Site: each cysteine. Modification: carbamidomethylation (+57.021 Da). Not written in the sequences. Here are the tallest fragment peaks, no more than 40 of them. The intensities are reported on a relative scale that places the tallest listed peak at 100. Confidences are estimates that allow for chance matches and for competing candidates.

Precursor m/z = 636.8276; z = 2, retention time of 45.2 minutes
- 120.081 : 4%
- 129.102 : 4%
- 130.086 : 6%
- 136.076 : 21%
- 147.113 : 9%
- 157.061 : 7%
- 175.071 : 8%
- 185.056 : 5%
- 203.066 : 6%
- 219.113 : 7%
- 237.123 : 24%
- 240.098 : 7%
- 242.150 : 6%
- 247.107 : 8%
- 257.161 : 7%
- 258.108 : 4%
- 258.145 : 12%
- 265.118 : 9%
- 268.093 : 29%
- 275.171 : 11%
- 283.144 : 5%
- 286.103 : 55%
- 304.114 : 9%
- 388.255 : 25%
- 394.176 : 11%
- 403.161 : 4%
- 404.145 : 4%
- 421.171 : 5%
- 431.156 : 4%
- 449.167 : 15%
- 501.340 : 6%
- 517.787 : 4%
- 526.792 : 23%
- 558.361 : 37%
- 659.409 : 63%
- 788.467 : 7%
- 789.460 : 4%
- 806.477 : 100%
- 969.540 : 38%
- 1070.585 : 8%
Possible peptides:
* DSTYFTGILQK 0.99
Calculated monoisotopic mass: 1271.6398 Da
Intensity explained: 85%
Observed mass: 1271.641 Da
Order taken from the database: D1-S2
Marked peaks: 120.081 -> immonium F, 129.102 -> y1-H2O, 130.086 -> y1-NH3, 136.076 -> immonium Y, 147.113 -> y1, 175.071 -> a2, 185.056 -> b2-H2O, 203.066 -> b2, 237.123 -> internal-TY-CO, 242.150 -> internal-LQ, 247.107 -> internal-TY-H2O, 257.161 -> y2-H2O, 258.145 -> y2-NH3, 265.118 -> internal-TY, 275.171 -> y2, 286.103 -> b3-H2O, 304.114 -> b3, 388.255 -> y3, 449.167 -> b4-H2O, 501.340 -> y4, 526.792 -> y9-H2O++, 558.361 -> y5, 659.409 -> y6, 788.467 -> y7-H2O, 806.477 -> y7, 969.540 -> y8, 1070.585 -> y9

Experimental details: The sample comes from Homo sapiens. Spectra were acquired by HCD fragmentation.